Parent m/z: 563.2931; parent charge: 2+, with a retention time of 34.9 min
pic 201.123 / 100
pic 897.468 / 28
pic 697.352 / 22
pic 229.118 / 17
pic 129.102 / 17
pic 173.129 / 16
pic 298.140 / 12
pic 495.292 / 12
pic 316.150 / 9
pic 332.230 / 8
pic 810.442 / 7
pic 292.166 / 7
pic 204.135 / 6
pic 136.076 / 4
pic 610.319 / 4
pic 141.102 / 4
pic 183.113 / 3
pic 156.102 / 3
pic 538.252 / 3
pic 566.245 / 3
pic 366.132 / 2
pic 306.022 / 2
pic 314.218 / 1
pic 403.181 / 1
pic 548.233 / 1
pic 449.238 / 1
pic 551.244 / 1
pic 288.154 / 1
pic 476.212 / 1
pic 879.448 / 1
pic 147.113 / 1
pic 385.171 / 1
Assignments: 147.11 -> y1 | 204.14 -> y2 | 332.23 -> y3 | 495.29 -> y4 | 610.32 -> y5 | 697.35 -> y6 | 810.44 -> y7 | 897.47 -> y8 | 449.24 -> y8^2 | 229.12 -> b2 | 316.15 -> b3 | 129.10 -> y1-H2O | 314.22 -> y3-H2O | 298.14 -> b3-H2O | 201.12 -> a2 | 288.15 -> a3 | 292.17 -> internal-YK | 366.13 -> internal-SDY | 403.18 -> internal-SLSD | 136.08 -> Y immonium
Proposed peptides:
#1 DISLSDYKGK [secure]
PTMs: none
Molecular formula: C49H80N12O18
Calculated mass: 1124.5714 Da
Mass error: +0.3 ppm
Protein: Peroxiredoxin-1 (PRDX1, Q06830)

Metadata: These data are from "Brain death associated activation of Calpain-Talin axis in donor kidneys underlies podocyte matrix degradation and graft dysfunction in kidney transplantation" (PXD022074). The material is from Homo sapiens. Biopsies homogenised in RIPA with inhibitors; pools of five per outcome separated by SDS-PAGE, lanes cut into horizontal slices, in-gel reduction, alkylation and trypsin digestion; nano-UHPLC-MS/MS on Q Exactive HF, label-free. Conditions of this sample: run type: fraction series; material: kidney cortex biopsy, pooled; fraction: gel slice 20. enzyme=trypsin. The mass spectrometer used for acquisition was Q Exactive HF.